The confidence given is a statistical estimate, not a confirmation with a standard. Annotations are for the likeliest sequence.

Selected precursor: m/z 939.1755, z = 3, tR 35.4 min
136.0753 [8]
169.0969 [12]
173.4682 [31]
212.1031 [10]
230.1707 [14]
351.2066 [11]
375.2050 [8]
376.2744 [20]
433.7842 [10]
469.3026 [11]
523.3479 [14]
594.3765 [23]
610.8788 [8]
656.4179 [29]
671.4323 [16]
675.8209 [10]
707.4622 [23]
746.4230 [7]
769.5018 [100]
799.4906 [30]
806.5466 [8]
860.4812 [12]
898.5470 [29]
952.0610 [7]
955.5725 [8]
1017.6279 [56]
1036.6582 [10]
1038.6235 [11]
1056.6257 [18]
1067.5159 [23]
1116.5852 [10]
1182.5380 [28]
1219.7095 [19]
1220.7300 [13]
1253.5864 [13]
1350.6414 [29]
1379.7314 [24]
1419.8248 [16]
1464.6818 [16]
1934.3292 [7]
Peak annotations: y8 860.4812 | y11 1182.5380 | y12 1253.5864 | y13 1350.6414 | y13²⁺ 675.8209 | y14 1464.6818 | b4 656.4179 | b5 769.5018 | b8 1036.6582 | b10-H2O 1220.7300 | tag ion 230.1707
Peptide matches:
#1 [TMT6plex]-LELALPAVTTINPANGC[Trioxidation]PSSLTLSR 0.40
Observed mass: 2814.505 Da

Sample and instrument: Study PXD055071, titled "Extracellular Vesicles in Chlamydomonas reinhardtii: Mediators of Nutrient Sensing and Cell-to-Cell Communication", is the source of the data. Taxon: Chlamydomonas reinhardtii. Cells grown in TAP or nitrogen-free TAP under continuous light at 25 °C; extracellular vesicles isolated from culture medium and proteins analysed by LC-MS/MS on an Orbitrap Fusion. Recorded for this sample: material: extracellular vesicles from culture medium. The digestion used trypsin. Note that the data were acquired on Orbitrap Fusion with HCD fragmentation.